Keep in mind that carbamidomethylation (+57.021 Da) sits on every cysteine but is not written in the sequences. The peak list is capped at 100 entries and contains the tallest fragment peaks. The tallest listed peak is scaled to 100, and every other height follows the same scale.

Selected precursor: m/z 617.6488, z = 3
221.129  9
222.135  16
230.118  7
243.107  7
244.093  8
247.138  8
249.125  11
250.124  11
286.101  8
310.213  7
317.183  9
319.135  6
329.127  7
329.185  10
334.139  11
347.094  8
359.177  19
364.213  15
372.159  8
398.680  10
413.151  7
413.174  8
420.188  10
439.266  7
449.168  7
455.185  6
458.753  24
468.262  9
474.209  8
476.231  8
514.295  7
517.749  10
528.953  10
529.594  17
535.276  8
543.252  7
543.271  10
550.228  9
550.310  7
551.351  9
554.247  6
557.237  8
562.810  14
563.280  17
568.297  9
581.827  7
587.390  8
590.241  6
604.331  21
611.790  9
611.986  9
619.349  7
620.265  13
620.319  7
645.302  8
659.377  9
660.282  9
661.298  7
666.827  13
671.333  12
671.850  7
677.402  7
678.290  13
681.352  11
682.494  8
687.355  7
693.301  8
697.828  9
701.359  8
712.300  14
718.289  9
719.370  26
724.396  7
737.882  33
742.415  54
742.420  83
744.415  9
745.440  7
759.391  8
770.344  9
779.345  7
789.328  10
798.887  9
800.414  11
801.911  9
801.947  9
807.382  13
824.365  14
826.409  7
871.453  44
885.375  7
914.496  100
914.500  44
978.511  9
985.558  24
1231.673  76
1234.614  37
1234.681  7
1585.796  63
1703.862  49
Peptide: FTQNEGFLPVNKEEAK 99%
Mass error: +1.9 ppm
Matched intensity: 33%
Source protein: Putative binding protein BruAb2_0484 (BruAb2_0484, Q578M8)
Location: 329-344
Taxon: Brucella abortus
Annotation: 221.129 a2; 249.125 b2; 310.213 internal-LPV; 329.185 y3-H2O; 334.139 internal-EGF; 359.177 b3-H2O; 439.266 internal-PVNK; 476.231 y4; 514.295 y9++; 604.331 y5; 620.265 b5; 671.850 y12-H2O++; 737.882 y13++; 800.414 y7-NH3; 801.911 y14++; 824.365 b7; 914.496 y8; 1231.673 y11; 1585.796 y14-NH3; 1703.862 y15

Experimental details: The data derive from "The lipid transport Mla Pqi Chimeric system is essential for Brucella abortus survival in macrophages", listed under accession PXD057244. Material from Brucella abortus was analysed. Sample conditions: material: cell lysate; extract: Strep-tag affinity pull-down of MpcA (MagStrep XT beads). Digestion enzyme: trypsin. The measurements were made on timsTOF Pro.